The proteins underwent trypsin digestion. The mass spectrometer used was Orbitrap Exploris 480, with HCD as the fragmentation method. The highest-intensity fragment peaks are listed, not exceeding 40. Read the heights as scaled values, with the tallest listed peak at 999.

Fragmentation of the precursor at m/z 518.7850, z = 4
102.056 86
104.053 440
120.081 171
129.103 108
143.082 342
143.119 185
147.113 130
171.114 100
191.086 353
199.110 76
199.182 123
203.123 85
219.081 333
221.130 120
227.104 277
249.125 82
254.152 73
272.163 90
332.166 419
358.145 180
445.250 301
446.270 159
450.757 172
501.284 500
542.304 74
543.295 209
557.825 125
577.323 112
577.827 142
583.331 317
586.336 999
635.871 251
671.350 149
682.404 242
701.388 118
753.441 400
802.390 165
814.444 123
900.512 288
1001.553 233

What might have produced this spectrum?
1. SMILPEMVGLTFAVHNGKK [very high]

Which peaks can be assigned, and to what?
147.113 y1 | 446.270 y4 | 583.331 y5 | 682.404 y6 | 753.441 y7 | 900.512 y8 | 450.757 y8(2+) | 1001.553 y9 | 501.284 y9(2+) | 557.825 y10(2+) | 586.336 y11(2+) | 635.871 y12(2+) | 701.388 y13(2+) | 814.444 y15(2+) | 543.295 y15(3+) | 219.081 b2 | 332.166 b3 | 445.250 b4 | 542.304 b5 | 671.350 b6 | 802.390 b7 | 129.103 y1-18 | 577.827 y11-17(2+) | 191.086 a2 | 143.119 GL-28 internal | 171.114 GL internal | 199.110 PE-28 internal | 221.130 TF-28 internal | 227.104 PE internal | 249.125 TF internal | 254.152 GLT-18 internal | 272.163 GLT internal | 358.145 PEM internal | 102.056 E immonium | 104.053 M immonium | 120.081 F immonium